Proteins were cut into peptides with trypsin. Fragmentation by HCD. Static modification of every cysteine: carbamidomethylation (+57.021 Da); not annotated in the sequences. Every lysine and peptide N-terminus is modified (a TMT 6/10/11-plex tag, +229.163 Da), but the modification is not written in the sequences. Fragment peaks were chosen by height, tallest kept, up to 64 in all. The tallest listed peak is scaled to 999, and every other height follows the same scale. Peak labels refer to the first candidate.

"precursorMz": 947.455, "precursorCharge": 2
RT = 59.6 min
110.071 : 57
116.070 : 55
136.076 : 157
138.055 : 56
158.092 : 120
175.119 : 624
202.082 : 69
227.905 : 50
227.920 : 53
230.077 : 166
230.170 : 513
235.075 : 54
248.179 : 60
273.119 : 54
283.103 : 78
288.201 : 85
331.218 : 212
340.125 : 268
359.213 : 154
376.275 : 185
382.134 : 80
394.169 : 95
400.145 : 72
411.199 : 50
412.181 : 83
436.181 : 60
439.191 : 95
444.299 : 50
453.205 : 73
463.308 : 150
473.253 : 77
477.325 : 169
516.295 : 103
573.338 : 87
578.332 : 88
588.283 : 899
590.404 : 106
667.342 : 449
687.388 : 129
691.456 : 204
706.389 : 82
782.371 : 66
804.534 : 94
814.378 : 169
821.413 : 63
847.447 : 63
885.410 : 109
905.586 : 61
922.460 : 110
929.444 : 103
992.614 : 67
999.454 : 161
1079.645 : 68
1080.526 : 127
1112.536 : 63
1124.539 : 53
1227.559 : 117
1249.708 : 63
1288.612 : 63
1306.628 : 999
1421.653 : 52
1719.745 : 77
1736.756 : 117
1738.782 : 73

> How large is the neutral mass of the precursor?
1892.895 Da, found by subtracting 1.00728 from the m/z and multiplying the difference by 2.

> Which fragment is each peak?
mz,ion
136.076,imm(Y)
158.092,y(1)-NH3
175.119,y(1)
202.082,internal ND-CO
230.077,internal ND
230.170,cleaved tag
273.119,y(2)-NH3
331.218,a(1)
359.213,b(1)
412.181,internal PEAN
436.181,y(3)-NH3
453.205,y(3)
473.253,b(2)
588.283,b(3)
667.342,y(5)
782.371,y(6)
814.378,b(5)
885.410,b(6)
999.454,b(7)
1080.526,y(9)
1112.536,b(8)
1227.559,b(9)
1288.612,y(11)-H2O
1306.628,y(11)
1421.653,y(12)

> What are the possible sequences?
ENDPEANIDTIYDR (firm)